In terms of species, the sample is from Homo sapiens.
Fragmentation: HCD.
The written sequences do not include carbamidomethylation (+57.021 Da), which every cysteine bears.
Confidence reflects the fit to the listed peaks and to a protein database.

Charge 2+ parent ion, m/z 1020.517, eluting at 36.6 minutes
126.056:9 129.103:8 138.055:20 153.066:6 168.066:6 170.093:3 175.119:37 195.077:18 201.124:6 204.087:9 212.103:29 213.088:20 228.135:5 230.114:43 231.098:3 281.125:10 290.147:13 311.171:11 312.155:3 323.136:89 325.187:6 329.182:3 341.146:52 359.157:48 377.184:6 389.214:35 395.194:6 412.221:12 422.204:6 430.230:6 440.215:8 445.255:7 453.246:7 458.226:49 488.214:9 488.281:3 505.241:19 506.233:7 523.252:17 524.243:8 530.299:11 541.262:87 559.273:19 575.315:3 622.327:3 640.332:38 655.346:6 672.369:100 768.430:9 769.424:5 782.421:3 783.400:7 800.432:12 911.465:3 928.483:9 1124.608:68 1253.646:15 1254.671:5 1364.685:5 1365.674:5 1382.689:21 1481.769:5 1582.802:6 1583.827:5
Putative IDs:
#1 (+42.01)-STQVTVEEPVQQPSVVDR (0.99)
Molecular formula: C86H142N24O33
Intensity explained: 73%
Bond coverage: 15 of 17
Peak annotations:
* 175.119 = y1+
* 201.124 = int VT
* 212.103 = int TQ-H2O
* 213.088 = b2-H2O+
* 228.135 = int QV
* 230.114 = int TQ
* 231.098 = b2+
* 290.147 = y2+
* 311.171 = int TQV-H2O
* 325.187 = int PVQ
* 329.182 = int TQV
* 341.146 = b3-H2O+
* 359.157 = b3+
* 389.214 = y3+
* 412.221 = int QPSV
* 430.230 = a4+
* 440.215 = b4-H2O+
* 453.246 = int PVQQ
* 458.226 = b4+
* 488.281 = y4+
* 541.262 = b5-H2O+
* 559.273 = b5+
* 575.315 = y5+
* 640.332 = b6-H2O+
* 655.346 = y6-NH3+
* 672.369 = y6+
* 782.421 = y7-H2O+
* 783.400 = y7-NH3+
* 800.432 = y7+
* 911.465 = y8-NH3+
* 928.483 = y8+
* 1124.608 = y10+
* 1253.646 = y11+
* 1364.685 = y12-H2O+
* 1365.674 = y12-NH3+
* 1382.689 = y12+
* 1481.769 = y13+
* 1582.802 = y14+